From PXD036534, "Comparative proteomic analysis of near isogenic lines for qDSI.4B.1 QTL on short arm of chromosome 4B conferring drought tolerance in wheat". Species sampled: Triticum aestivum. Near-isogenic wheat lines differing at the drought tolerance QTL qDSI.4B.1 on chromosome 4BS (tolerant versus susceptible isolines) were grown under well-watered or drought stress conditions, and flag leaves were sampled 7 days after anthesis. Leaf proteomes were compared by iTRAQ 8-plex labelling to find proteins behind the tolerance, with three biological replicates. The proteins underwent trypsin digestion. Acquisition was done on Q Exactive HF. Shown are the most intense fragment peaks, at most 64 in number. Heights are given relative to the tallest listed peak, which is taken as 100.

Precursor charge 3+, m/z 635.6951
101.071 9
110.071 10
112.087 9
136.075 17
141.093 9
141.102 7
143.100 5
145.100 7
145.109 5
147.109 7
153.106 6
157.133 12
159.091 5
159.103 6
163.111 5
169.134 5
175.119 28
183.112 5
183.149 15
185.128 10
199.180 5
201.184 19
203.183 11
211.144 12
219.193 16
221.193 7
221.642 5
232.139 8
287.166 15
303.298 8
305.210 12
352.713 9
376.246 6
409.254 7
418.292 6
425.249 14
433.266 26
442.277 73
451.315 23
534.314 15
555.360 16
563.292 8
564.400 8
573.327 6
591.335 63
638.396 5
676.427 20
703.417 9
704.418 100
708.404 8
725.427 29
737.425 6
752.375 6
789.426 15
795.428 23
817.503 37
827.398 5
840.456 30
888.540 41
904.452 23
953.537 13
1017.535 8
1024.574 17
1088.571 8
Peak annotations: {"704.418": "b4", "442.277": "y4", "591.335": "b3", "888.540": "b6", "817.503": "b5", "840.456": "y8-CH4SO", "725.427": "y7-CH4SO", "175.119": "y1", "433.266": "b1", "904.452": "y8", "676.427": "a4", "1024.574": "y10-CH4SO", "555.360": "y5", "183.149": "internal IP-CO", "789.426": "y7", "534.314": "b2", "425.249": "y4-NH3", "953.537": "y9-CH4SO", "211.144": "internal IP", "305.210": "whole tag", "157.133": "internal IA-CO", "185.128": "internal IA", "112.087": "imm R-NH3", "101.071": "imm Q", "1017.535": "y9", "232.139": "y2", "1088.571": "y10", "573.327": "b3-H2O", "638.396": "y6-CH4SO", "221.642": "y4^2"}
Peptide call: [iTRAQ8plex]-QTGLIAIDSM[Oxidation]IPIGR (confidence 99%)
Modified residues: an iTRAQ 8-plex tag on the N-terminus and oxidation on M10 | Chemical formula: C76[13C]7H145N22[15N]O25S | Monoisotopic mass: 1904.0708 Da | Matched intensity: 69% | Backbone bonds with an ion: 12 of 14